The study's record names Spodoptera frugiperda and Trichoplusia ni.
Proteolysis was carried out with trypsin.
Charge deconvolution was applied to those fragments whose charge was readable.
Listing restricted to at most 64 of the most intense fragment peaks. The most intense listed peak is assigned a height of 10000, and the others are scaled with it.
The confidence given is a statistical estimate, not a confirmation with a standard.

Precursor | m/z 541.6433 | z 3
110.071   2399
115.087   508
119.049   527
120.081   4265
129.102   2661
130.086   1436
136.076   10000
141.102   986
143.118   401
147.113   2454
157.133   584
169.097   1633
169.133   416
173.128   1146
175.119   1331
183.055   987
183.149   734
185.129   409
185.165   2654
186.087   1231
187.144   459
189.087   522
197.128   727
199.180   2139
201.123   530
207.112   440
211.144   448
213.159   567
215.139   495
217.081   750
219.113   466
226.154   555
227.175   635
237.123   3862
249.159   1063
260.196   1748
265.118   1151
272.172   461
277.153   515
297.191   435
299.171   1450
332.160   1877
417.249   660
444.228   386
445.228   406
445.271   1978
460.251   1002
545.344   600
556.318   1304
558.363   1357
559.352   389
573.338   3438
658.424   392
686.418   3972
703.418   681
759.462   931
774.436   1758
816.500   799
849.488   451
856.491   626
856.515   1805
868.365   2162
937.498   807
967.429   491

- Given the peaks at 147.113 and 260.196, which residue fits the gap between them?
  Observed 113.083, residue mass 113.084, matched to leucine or isoleucine (L/I).

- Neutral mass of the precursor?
  1621.908 Da, calculated as (m/z − 1.00728) × 3.

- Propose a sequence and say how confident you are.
  1) KPAYIIYSEIGQLK, 0.99

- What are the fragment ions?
  y(1)-18 = 129.10 | y(1)-17 = 130.09 | Y immonium = 136.08 | y(1) = 147.11 | b(2) = 226.15 | y(2) = 260.20 | b(3) = 297.19 | internal IGQ = 299.17 | internal PAY = 332.16 | y(4) = 445.27 | b(4) = 460.25 | a(5) = 545.34 | b(5)-17 = 556.32 | y(5) = 558.36 | b(5) = 573.34 | a(6) = 658.42 | b(6) = 686.42 | y(7) = 774.44 | b(7) = 849.49 | y(8) = 937.50

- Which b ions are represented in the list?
  b2, b3, b4, b5, b6 and b7.

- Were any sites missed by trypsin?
  None.